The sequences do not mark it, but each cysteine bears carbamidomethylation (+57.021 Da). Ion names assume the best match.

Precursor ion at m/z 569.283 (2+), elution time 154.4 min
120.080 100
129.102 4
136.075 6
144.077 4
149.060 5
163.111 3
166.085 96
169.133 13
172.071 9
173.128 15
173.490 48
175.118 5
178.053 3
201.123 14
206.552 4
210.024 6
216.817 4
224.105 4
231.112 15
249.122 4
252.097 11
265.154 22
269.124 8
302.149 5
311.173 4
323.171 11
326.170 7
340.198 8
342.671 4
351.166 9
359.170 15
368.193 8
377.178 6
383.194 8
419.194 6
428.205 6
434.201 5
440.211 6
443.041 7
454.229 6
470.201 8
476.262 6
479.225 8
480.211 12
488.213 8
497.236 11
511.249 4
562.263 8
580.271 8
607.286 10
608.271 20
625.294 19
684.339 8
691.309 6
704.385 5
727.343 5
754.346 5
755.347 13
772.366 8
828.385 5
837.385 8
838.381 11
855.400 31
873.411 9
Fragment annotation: 120.080: imm F, 144.077: a2, 166.085: y1, 172.071: b2, 173.128: internal TV-28, 201.123: internal TV, 231.112: internal FT-18, 249.122: internal FT, 252.097: b3-17, 265.154: y2, 269.124: b3, 326.170: internal PVE, 340.198: a4, 351.166: b4-17, 368.193: b4, 383.194: internal GPVE, 454.229: internal PVEGA, 479.225: b5-18, 480.211: b5-17, 497.236: b5, 607.286: b7-18, 608.271: b7-17, 625.294: b7, 754.346: b8-18, 755.347: b8-17, 772.366: b8, 855.400: b9-18, 873.411: b9
Peptide: NGPVEGAFTVF
Conf.: near certain
Mods: none; Chemical formula: C53H76N12O16; Intensity explained: 65%; Backbone bonds with an ion: 8 of 10; Source protein: Cathepsin B (Ctsb, P10605); Location: 246-256; Species: Mus musculus; Measured neutral mass: 1136.551 Da; Cleavage: one end was not made by the enzyme

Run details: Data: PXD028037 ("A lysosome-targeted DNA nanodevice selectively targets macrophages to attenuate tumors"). Organism: Mus musculus. Cleaved with trypsin. Acquired on Orbitrap Fusion Lumos with HCD.